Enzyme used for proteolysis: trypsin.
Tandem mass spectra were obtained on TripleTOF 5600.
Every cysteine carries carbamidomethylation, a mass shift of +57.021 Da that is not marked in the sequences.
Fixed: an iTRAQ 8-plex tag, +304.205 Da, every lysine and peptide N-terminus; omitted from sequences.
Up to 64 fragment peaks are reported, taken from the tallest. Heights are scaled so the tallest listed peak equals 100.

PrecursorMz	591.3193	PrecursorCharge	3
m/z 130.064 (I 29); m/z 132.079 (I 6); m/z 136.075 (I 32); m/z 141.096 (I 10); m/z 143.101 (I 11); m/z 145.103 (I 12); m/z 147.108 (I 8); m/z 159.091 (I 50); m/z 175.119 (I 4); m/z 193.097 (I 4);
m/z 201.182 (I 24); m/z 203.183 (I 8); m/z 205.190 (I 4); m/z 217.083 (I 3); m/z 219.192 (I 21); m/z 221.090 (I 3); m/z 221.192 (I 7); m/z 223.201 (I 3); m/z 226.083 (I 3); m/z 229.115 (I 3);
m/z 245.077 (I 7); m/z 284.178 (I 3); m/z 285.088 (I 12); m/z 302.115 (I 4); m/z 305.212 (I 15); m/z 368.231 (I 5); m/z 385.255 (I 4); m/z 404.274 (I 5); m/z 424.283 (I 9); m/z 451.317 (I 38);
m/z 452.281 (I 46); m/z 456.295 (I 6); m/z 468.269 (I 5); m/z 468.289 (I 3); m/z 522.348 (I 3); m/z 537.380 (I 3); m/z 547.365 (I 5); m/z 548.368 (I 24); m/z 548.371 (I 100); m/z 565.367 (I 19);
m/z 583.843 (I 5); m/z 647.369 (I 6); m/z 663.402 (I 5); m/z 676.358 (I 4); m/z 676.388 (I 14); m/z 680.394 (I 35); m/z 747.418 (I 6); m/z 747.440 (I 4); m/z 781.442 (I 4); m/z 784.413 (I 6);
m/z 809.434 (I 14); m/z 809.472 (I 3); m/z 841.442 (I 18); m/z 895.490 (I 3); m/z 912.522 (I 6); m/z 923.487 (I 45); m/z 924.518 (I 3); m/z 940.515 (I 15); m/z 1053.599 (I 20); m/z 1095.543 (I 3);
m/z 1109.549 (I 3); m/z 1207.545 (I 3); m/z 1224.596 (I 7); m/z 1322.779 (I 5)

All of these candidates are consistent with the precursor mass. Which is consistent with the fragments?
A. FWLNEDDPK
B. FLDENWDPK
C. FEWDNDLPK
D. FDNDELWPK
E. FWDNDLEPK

FLDENWDPK, labeled B.

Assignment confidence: confident, 99%
Explained peaks: imm(W) 159.091 | int(DE-CO) 217.083 | int(DE) 245.077 | int(WD) 302.115 | cleaved tag 305.212 | a1 424.283 | y1 451.317 | b1 452.281 | a2 537.380 | b2-H2O 547.365 | y2 548.371 | b2 565.367 | y3 663.402 | b3 680.394 | a4 781.442 | b4 809.434 | a5 895.490 | b5 923.487 | b6 1109.549 | b7-NH3 1207.545 | b7 1224.596